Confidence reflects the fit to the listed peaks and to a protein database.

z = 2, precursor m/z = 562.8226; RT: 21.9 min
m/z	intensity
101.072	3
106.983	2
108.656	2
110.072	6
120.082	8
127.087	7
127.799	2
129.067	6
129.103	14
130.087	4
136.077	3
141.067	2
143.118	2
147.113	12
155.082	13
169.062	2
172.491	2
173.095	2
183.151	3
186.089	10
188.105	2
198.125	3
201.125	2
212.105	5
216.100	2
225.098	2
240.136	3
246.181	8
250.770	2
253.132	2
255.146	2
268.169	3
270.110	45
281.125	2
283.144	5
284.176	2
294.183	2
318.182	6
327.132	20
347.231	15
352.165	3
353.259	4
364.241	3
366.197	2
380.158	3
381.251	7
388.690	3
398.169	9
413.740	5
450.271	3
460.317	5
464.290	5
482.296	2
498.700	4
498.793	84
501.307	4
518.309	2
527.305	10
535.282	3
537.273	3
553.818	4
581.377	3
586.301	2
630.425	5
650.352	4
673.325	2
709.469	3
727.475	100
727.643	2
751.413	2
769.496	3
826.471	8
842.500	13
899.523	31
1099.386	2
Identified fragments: 147.113 is y1 +K | 246.181 is y2 +V | 347.231 is y3 +T | 460.317 is y4 +I | 630.425 is y6 +GL | 727.475 is y7 +P | 364.241 is y7(2+) | 842.500 is y8 +D | 899.523 is y9 +G | 450.271 is y9(2+) | 498.793 is y10(2+) +P | 527.305 is y11(2+) +G | 129.067 is b2 +AG | 283.144 is b4 +PG | 398.169 is b5 +D | 129.103 is y1-H2O | 130.087 is y1-NH3 | 709.469 is y7-H2O | 380.158 is b5-H2O | 101.072 is a2 | 198.125 is a3 | 255.146 is a4 | 553.818 is prec-H2O(2+) | 127.087 is int. GP-CO | 155.082 is int. GP | 201.125 is int. TV | 212.105 is int. GPG | 268.169 is int. PGL | 270.110 is int. PGD | 327.132 is int. GPGD | 381.251 is int. PGLI | 482.296 is int. PGLIT | 537.273 is int. PGDPGL
Best match: AGPGDPGLITVK (prob. 0.65); alternatively AGPGDPGLLTVK (prob. 0.35)
Leucine and isoleucine cannot be told apart here.

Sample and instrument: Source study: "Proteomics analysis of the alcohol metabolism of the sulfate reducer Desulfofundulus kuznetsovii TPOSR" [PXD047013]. Species of origin: Desulfofundulus sp. TPOSR. Sample conditions: strain: TPOSR (DSM 110707); genome: GCF_011393055.1; material: cells; treatment: methanol (20 mM) as electron donor; time: mid-exponential phase. Enzymatic digestion was performed using trypsin. Note that the data were acquired on Orbitrap Exploris 480 with HCD fragmentation.